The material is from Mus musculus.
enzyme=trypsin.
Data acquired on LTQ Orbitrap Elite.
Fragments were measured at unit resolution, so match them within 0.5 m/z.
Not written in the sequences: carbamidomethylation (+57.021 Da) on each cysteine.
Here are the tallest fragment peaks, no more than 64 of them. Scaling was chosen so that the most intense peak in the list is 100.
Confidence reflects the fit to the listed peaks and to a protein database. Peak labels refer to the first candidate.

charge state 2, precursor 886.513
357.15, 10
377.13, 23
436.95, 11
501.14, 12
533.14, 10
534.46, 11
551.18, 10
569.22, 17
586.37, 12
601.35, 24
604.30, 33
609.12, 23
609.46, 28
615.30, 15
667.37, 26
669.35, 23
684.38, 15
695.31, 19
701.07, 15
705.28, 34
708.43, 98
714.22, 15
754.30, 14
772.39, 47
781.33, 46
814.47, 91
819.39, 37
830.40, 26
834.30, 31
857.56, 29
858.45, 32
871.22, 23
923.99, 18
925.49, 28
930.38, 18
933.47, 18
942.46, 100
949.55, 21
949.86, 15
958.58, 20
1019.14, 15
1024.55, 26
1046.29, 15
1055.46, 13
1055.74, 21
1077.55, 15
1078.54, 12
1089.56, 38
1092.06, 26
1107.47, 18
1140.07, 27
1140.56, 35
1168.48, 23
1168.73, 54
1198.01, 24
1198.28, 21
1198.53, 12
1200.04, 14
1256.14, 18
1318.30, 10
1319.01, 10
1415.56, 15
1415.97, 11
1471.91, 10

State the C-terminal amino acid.
That is lysine (K).

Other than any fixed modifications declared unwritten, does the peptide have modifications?
No, none to report.

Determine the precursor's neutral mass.
Take the m/z, subtract 1.00728, multiply what remains by 2, and you get 1771.011 Da.

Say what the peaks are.
y5-H2O or b6-H2O at 586.37, y5 or b6 at 604.30, y14 2+ at 772.39, y7 at 814.47, b8 at 830.40, y8-NH3 at 925.49, y8 at 942.46, b9 at 958.58, b10 or y9 at 1055.46, y10 at 1168.73, y13 at 1471.91

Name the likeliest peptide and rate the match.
{"TQAFGVLLQPLACILK": "99%"}

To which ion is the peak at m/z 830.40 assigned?
The signal at m/z 830.40 corresponds to b8, namely the first 8 residues (TQAFGVLL), charge 1+.

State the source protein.
Integrator complex assembly factor BRAT1 (Brat1, Q8C3R1), residues 314 to 329.

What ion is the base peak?
The m/z 942.46 peak is y8, meaning the last 8 residues (QPLACILK), charge 1+.

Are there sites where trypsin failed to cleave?
None were missed.